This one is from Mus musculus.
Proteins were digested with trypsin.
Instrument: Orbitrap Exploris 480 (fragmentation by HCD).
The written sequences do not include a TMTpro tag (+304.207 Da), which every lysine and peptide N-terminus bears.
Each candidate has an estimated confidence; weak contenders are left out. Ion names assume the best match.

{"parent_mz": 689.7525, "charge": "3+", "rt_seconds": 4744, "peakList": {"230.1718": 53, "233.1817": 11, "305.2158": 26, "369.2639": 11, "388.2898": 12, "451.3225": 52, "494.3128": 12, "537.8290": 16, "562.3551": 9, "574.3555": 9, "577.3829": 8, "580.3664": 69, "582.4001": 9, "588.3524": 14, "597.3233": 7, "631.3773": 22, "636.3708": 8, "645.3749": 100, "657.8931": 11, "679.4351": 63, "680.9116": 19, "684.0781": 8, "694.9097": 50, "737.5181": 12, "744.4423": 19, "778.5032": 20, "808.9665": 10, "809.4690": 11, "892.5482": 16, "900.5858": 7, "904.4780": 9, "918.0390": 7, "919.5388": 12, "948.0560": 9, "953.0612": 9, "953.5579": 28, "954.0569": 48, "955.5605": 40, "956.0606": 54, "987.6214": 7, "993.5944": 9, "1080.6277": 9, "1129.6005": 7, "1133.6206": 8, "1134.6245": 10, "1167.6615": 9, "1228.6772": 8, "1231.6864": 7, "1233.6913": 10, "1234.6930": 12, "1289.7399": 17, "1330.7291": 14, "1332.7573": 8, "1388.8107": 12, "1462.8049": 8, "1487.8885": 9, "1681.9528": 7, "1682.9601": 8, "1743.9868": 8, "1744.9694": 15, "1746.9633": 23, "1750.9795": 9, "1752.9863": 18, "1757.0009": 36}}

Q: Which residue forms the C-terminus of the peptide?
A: K, that is, lysine.

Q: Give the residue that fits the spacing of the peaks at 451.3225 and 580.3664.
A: Observed 129.0439, residue mass 129.0426, matched to glutamate (E).

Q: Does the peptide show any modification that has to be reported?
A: No modifications to list.

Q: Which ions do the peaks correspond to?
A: 451.32 -> y1 +K | 580.37 -> y2 +E | 679.44 -> y3 +V | 778.50 -> y4 +V | 892.55 -> y5 +N | 993.59 -> y6 +T | 1080.63 -> y7 +S | 1167.66 -> y8 +S | 1330.73 -> y9 +Y | 737.52 -> b1 +K | 369.26 -> b1^2+ | 900.59 -> b2 +Y | 987.62 -> b3 +S | 494.31 -> b3^2+ | 537.83 -> b4^2+ +S | 588.35 -> b5^2+ +T | 1289.74 -> b6 +N | 645.37 -> b6^2+ | 1388.81 -> b7 +V | 694.91 -> b7^2+ | 1487.89 -> b8 +V | 744.44 -> b8^2+ | 808.97 -> b9^2+ +E | 562.36 -> y2-H2O | 636.37 -> b6-H2O^2+ | 684.08 -> p-NH3^3+ | 305.22 -> whole tag | 809.47 -> b9^2+ M+1

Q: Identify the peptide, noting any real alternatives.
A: KYSSTNVVEK
Probability correct: 0.99
Alternative assignments: none

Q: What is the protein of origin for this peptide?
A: B-cell receptor-associated protein 29 (Bcap29, Q61334), residues 72 to 81.